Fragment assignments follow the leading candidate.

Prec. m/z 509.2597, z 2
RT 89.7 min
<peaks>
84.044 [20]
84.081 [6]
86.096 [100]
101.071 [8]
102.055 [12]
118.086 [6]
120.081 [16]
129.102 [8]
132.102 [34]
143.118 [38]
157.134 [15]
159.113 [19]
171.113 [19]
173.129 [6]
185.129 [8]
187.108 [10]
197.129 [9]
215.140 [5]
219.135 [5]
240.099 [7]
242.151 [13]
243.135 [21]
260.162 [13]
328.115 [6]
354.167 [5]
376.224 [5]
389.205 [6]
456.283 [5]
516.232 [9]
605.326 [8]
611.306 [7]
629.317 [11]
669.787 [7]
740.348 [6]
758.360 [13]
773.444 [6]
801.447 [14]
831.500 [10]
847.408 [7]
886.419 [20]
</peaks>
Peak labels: 132.102 (y1 +L), 260.162 (y2 +Q), 389.205 (y3 +E), 847.408 (y7), 171.113 (b2 +GL), 516.232 (b5 +EDT), 629.317 (b6 +L), 758.360 (b7 +E), 886.419 (b8 +Q), 242.151 (y2-H2O), 243.135 (y2-NH3), 611.306 (b6-H2O), 740.348 (b7-H2O), 143.118 (a2), 197.129 (int TL-H2O), 215.140 (int TL), 84.044 (imm E-H2O), 86.096 (imm L/I), 101.071 (imm Q), 102.055 (imm E)
Ranked matches: {"GLEDTLEQL": "99%"}
PTMs: none
Mass error: +2.2 ppm
Matched intensity: 68%
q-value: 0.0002
Protein's organism: Homo sapiens
Precursor neutral mass: 1016.505 Da

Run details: The biological material was derived from Homo sapiens. Protease: none. The mass spectrometer used was Orbitrap Fusion, with HCD as the fragmentation method.